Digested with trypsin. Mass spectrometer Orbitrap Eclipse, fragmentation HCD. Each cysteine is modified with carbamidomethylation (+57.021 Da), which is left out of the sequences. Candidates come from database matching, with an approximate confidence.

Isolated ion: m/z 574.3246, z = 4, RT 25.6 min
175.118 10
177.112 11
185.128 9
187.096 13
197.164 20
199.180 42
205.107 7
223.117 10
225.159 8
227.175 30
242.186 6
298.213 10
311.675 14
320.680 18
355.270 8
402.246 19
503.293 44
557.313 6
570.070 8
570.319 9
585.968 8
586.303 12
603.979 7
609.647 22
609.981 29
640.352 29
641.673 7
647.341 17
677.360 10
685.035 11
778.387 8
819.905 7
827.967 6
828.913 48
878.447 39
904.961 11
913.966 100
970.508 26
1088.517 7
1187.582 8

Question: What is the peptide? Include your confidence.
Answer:
1) KLLIAVTSDRGLCGAVHTGVAR (0.99)

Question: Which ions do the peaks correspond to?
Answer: 175.12 y1; 185.13 internal IA; 199.18 internal LL-CO; 225.16 b2-NH3; 227.18 internal LL; 242.19 b2; 298.21 internal LIA; 311.68 y6-H2O^2; 320.68 y6^2; 355.27 b3; 402.25 y4; 503.29 y5; 570.07 p-NH3^4; 570.32 p-NH3^4 isotope; 585.97 y17^3; 586.30 y17^3 isotope; 609.65 y18^3; 609.98 y18^3 isotope; 640.35 y6; 647.34 y19^3; 677.36 y13^2; 685.04 y20^3; 778.39 y15^2; 819.91 y16-H2O^2; 827.97 b16^2; 828.91 y16^2; 878.45 y17^2; 904.96 y18-H2O^2; 913.97 y18^2; 970.51 y19^2

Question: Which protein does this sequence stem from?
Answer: ATP synthase subunit gamma, mitochondrial (ATPsyngamma, O01666), residues 93 to 114.